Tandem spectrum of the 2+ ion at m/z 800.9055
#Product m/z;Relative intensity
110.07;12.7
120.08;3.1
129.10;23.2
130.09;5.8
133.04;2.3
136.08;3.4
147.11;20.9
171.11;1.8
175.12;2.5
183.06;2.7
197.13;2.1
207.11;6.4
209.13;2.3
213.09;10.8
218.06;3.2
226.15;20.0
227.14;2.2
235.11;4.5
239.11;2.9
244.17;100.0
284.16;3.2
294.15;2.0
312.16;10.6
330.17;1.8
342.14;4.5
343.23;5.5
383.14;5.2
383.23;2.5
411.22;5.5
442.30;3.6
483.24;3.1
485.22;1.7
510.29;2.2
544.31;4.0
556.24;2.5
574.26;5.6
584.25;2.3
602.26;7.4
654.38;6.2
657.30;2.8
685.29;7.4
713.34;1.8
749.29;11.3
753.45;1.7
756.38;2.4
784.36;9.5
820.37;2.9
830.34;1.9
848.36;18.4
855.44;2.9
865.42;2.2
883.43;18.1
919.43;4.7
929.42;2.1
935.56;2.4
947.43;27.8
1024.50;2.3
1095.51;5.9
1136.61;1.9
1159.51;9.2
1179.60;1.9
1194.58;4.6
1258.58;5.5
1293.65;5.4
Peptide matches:
1) SFETHM(+15.99)VVPDVVPK	almost certain
PTMs: oxidation on M6; Elemental formula: C72H113N17O22S; Monoisotopic mass: 1599.7967 Da; Error: -0.1 ppm; Explained intensity: 86%; Bond coverage: 10 of 13; Source protein: Protein D2 isoform X1 (LOC118274890, A0A2H1X2Y7); Location: 34-47; Precursor neutral mass: 1599.796 Da; Stretches of unproven order: S1-F2, E3-T4, P9-D10
Marked peaks:
110.07: imm. H
120.08: imm. F
129.10: y1-H2O
130.09: y1-NH3
147.11: y1
197.13: int VP
207.11: a2
213.09: int PD
226.15: y2-H2O
227.14: y2-NH3
235.11: b2
239.11: int TH
244.17: y2
312.16: int VPD
343.23: y3
411.22: int VVPD
442.30: y4
483.24: int HM(+15.99)VV
485.22: int THM(+15.99)V
574.26: a5
602.26: b5
654.38: y6
685.29: b6-CH4SO
749.29: b6
753.45: y7
784.36: b7-CH4SO
820.37: a7
848.36: b7
883.43: b8-CH4SO
919.43: a8
929.42: b8-H2O
935.56: y9-CH4SO
947.43: b8
1095.51: b10-CH4SO
1136.61: y10
1159.51: b10
1194.58: b11-CH4SO
1258.58: b11
1293.65: b12-CH4SO

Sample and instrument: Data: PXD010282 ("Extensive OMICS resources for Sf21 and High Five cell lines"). Species listed for the study: Spodoptera frugiperda and Trichoplusia ni. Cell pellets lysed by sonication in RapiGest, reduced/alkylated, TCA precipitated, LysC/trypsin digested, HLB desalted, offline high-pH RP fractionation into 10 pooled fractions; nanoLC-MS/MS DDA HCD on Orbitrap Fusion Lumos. Experimental condition: strain: Sf21; material: cells; extract: tryptic peptides, high pH reversed-phase prefractionated; method: MaxQuant Andromeda peak list, HCD FTMS. The proteins underwent trypsin digestion. Note that fragments of known charge are reported as if singly charged.